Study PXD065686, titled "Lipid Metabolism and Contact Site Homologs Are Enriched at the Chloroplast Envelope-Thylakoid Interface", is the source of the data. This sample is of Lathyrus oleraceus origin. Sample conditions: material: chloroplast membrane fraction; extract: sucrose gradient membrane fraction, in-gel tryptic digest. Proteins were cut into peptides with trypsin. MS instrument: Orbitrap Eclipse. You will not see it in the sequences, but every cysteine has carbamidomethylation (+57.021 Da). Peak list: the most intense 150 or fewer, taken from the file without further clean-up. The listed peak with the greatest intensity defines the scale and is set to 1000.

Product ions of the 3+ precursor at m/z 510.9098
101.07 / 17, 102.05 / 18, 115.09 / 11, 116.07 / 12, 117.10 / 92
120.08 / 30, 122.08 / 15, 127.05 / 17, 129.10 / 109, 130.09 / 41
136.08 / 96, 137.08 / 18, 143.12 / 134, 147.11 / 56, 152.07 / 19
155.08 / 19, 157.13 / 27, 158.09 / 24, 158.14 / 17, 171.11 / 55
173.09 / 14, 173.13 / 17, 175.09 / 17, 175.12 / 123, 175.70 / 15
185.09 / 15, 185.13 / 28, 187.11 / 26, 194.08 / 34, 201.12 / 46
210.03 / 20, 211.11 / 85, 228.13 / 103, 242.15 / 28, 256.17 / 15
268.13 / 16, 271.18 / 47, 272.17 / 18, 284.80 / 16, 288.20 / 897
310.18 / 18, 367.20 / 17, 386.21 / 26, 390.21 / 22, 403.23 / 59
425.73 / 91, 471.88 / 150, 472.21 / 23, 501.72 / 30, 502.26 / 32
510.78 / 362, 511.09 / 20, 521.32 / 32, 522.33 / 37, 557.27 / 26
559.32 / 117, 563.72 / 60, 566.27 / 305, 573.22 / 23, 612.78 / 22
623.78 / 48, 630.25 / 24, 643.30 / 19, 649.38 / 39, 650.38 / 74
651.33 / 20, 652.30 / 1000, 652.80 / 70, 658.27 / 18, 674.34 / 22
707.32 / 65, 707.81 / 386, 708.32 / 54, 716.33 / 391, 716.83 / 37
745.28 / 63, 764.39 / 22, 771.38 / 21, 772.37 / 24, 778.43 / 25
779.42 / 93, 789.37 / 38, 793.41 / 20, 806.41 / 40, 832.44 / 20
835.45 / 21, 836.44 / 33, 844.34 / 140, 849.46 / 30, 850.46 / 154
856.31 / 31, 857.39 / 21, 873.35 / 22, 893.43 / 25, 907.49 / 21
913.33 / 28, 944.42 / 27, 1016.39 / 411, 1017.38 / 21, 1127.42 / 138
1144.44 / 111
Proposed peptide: VQGDGERDDGVDLR [secure, 99%]
Monoisotopic mass: 1529.7070 Da; Mass error: +0.4 ppm; Matched intensity: 51%; From protein: PRC-barrel-like protein (KIW84_033905, A0A9D4XYW6); Position in protein: 127-140; Organism: Pisum sativum; Measured neutral mass: 1529.708 Da
Fragment ions:
| m/z | ion |
|---|---|
| 101.07 | Imm-Q |
| 102.05 | Imm-E |
| 158.09 | y1-17 |
| 175.12 | y1 |
| 211.11 | b2-17 |
| 228.13 | b2 |
| 268.13 | b3-17 |
| 271.18 | y2-17 |
| 288.20 | y2 |
| 386.21 | y3-17 |
| 403.23 | y3 |
| 557.27 | y10-18^2 |
| 559.32 | y5 |
| 566.27 | y10^2 |
| 623.78 | y11^2 |
| 643.30 | y12-18^2 |
| 652.30 | y12^2 |
| 652.80 | y12^2+i |
| 674.34 | y6 |
| 707.32 | y13-18^2 |
| 707.81 | y13-17^2 |
| 716.33 | y13^2 |
| 716.83 | y13^2+i |
| 789.37 | y7 |
Apparently also in the isolation window: GLAEQAFRK/2 at m/z 510.29, with y1 147.11, b2 171.11, b3 242.15, y5 649.38, y6 778.43, y7 849.46